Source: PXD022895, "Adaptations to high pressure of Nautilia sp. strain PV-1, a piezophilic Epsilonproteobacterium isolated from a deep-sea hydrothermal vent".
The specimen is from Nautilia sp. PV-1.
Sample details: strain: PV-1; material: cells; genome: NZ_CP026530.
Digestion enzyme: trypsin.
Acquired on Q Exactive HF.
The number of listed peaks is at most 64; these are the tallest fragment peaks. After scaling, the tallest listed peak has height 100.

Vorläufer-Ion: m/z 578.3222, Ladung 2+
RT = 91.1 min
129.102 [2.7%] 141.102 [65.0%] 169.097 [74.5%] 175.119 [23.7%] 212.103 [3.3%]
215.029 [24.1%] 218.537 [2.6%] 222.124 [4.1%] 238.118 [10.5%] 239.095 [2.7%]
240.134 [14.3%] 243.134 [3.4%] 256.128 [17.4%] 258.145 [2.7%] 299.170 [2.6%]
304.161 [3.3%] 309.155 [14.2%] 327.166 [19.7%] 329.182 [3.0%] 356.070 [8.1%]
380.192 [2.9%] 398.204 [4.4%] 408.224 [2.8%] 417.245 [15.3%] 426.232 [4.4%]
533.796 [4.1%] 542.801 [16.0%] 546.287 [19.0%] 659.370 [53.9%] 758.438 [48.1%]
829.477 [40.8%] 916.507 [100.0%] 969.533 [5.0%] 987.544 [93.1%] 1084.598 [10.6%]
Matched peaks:
175.12,y1 +R
304.16,y2 +E
417.25,y3 +L
546.29,y4 +E
659.37,y5 +L
758.44,y6 +V
829.48,y7 +A
916.51,y8 +S
987.54,y9 +A
1084.60,y10 +P
542.80,y10++
169.10,b2 +AP
240.13,b3 +A
327.17,b4 +S
398.20,b5 +A
969.53,y9-H2O
533.80,y10-H2O++
222.12,b3-H2O
309.16,b4-H2O
380.19,b5-H2O
141.10,a2
299.17,a4
238.12,int. PAS-H2O
243.13,int. LE
256.13,int. PAS
258.15,int. SAV
329.18,int. ASAV
426.23,int. PASAV
Proposed peptides: {"APASAVLELER": "very high, 99%"}
Chemical formula: C50H86N14O17; Precursor mass error: +0.3 ppm; Bonds covered: 10 of 10; Protein match: Small ribosomal subunit protein bS6 (rpsF, B9L5W9)